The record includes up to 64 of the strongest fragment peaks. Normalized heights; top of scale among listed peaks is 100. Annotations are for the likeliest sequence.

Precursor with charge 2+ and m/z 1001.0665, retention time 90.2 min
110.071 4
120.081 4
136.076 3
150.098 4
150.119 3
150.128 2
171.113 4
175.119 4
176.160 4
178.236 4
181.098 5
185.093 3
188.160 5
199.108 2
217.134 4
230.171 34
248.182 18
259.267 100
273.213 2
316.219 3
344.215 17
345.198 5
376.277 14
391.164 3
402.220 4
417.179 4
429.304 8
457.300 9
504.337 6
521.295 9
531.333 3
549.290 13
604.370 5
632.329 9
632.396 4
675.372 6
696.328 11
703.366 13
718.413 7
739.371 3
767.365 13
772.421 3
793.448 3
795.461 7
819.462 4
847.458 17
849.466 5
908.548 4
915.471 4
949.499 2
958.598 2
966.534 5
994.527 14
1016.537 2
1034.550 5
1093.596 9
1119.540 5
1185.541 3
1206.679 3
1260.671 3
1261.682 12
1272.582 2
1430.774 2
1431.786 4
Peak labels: y1+ +K(tmt) at 376.277; y2+ +Q at 504.337; y3+ +Q at 632.396; y4+ +Y at 795.461; y5+ +I at 908.548; b1+ +(tmt)-N at 344.215; b2+ +I at 457.300; b3+ +F at 604.370; b4+ +N at 718.413; b5+ +E at 847.458; b6+ +F at 994.527; b7+ +V at 1093.596; b8+ +I at 1206.679; a1+ at 316.219; a2+ at 429.304; a5+ at 819.462; a6+ at 966.534; internal FNE at 391.164; immonium F at 120.081; immonium Y at 136.076; intact tag at 230.171
Top candidate: (tmt)-NIFNEFVIYQQK(tmt) (99%)
Modifications: a TMT 6/10/11-plex tag on the N-terminus and a TMT 6/10/11-plex tag on K12
Elemental formula: C89[13C]8H147N19[15N]2O24
Calculated monoisotopic mass: 2000.1137 Da
Mass error: +2.4 ppm
Bond coverage: 11 of 11
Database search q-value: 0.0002
Taxon: Bacillus subtilis
Neutral mass: 2000.118 Da

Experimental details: Derived from Bacillus subtilis PY79. The sample: strain: PY79; material: mature spores; extract: high pH reversed-phase peptide fraction; fraction: 7. Peptides were generated by digestion with trypsin. The instrument in this experiment was Orbitrap Fusion.